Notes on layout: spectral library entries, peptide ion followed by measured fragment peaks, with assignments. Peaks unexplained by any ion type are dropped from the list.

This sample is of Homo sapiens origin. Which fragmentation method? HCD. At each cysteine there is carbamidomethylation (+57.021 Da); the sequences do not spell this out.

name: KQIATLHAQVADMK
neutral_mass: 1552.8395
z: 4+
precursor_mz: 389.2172
x: [899.44, 762.38, 655.42, 637.40, 563.29, 557.29, 496.29, 487.28, 464.22, 450.22, 432.26, 423.25, 396.74, 393.18, 370.25, 353.22, 352.24, 352.20, 337.16, 278.15, 260.14, 257.16, 251.15, 242.15, 240.13, 239.15, 209.10, 200.10, 147.11, 130.09, 129.10, 120.08, 110.07, 104.05, 101.11, 101.07]
i: [6, 13, 8, 5, 5, 7, 33, 9, 30, 23, 24, 12, 23, 36, 41, 7, 7, 11, 5, 81, 6, 12, 11, 7, 15, 16, 12, 8, 71, 39, 100, 22, 88, 23, 6, 15]
label: ["y8+", "y7+", "b6+", "b6-H2O+", "y5+", "y10++", "b9++", "b9-H2O++", "y4+", "y8++", "b8++", "b8-H2O++", "b7++", "y3+", "b3+", "b3-NH3+", "b3-H2O+", "internal TLH", "internal HAQ", "y2+", "y2-H2O+", "b2+", "internal LH", "internal QI", "b2-NH3+", "b2-H2O+", "internal HA", "internal AQ", "y1+", "y1-NH3+", "y1-H2O+", "b2-H2O++", "immonium H", "immonium M", "a1+", "immonium Q"]
Match confidence: 99%

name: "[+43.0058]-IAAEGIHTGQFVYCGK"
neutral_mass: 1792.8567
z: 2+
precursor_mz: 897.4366
x: [1566.74, 1268.65, 1267.65, 1196.55, 1168.58, 1059.49, 1021.51, 1004.49, 958.44, 836.42, 773.37, 735.38, 626.30, 598.78, 589.78, 527.23, 485.24, 428.22, 424.20, 364.17, 329.15, 324.10, 299.17, 272.13, 258.11, 239.12, 228.13, 218.06, 204.13, 186.12, 157.10, 147.11, 136.08, 133.04, 130.09, 129.10, 120.08]
i: [12, 15, 11, 29, 18, 30, 11, 8, 25, 15, 13, 14, 14, 18, 13, 65, 31, 24, 14, 100, 23, 12, 26, 17, 16, 15, 100, 8, 47, 15, 42, 26, 31, 15, 17, 71, 17]
label: ["y14+", "b12+ isotope", "b12+", "y10+", "b11+", "y9+", "b10+", "b10-NH3+", "y8+", "b8+", "y6+", "b7+", "y5+", "y10++", "y10-H2O++", "y4+", "b5+", "b4+", "internal HTGQ", "y3+", "internal AAEG", "internal YC", "b3+", "internal AAE", "internal AEG", "internal HT", "b2+", "internal CG", "y2+", "y2-H2O+", "b1+", "y1+", "immonium Y", "immonium C(cam)", "y1-NH3+", "a1+", "immonium F"]
Match confidence: 99%

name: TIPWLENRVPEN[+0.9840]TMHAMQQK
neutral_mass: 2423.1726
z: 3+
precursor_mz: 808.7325
x: [1315.59, 1105.53, 1097.03, 1089.47, 1057.01, 974.46, 963.96, 955.45, 907.92, 907.43, 873.41, 842.89, 742.37, 737.35, 658.30, 605.31, 545.24, 534.27, 487.73, 397.22, 284.14, 275.17, 258.15, 256.14, 215.14, 187.14, 159.09, 147.11, 130.09, 129.10, 110.07, 101.07]
i: [7, 49, 7, 4, 19, 14, 32, 6, 15, 11, 4, 8, 5, 91, 6, 8, 5, 7, 5, 7, 32, 5, 5, 28, 18, 100, 11, 11, 4, 12, 28, 11]
label: ["y11+", "y18++", "y18-NH3++", "y9+", "y17++", "y8+", "y16++", "y16-NH3++", "y15++ isotope", "y15++", "y7+", "y14++", "y6+", "y18+++", "y11++", "y5+", "y9++", "y4+", "y8++", "internal IPW", "internal PW", "y2+", "y2-NH3+", "internal PW-CO", "b2+", "a2+", "immonium W", "y1+", "y1-NH3+", "y1-H2O+", "immonium H", "immonium Q"]
Match confidence: 99%